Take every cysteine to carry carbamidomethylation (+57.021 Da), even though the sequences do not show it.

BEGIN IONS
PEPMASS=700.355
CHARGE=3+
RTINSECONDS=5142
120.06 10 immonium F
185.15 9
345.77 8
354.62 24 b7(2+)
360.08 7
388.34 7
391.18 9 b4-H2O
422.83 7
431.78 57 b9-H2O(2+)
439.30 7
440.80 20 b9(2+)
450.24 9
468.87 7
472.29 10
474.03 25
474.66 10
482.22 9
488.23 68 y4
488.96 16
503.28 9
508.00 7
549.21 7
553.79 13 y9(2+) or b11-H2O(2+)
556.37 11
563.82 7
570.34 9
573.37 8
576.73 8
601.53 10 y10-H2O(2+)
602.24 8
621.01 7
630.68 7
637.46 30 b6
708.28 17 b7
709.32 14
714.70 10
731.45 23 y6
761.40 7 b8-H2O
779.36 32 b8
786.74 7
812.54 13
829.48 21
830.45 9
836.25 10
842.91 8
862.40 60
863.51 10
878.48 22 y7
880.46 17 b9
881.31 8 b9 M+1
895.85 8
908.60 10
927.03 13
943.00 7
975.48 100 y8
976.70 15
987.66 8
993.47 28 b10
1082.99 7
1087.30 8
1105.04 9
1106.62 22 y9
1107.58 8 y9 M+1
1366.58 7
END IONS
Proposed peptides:
1) HVGDLDAATLMPFNELVEK (prob. 0.99)
Elemental formula: C93H147N23O30S | Calculated mass: 2098.0405 Da | Share of listed intensity explained: 53% | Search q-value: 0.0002 | Order not shown by the fragments: H1-D6, N14-E15, L16-K19

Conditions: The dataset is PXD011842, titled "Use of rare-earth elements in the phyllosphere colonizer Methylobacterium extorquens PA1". In terms of species, the sample is from Methylorubrum extorquens PA1. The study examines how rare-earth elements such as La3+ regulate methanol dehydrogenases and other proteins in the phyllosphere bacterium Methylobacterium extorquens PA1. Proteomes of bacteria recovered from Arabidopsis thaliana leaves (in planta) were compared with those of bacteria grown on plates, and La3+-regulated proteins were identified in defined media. Recorded for this sample: strain: PA1; material: bacterial cells. For digestion, trypsin was used. Setup: Orbitrap Fusion, HCD. Fragment masses are of low resolution, good to about 0.5 m/z.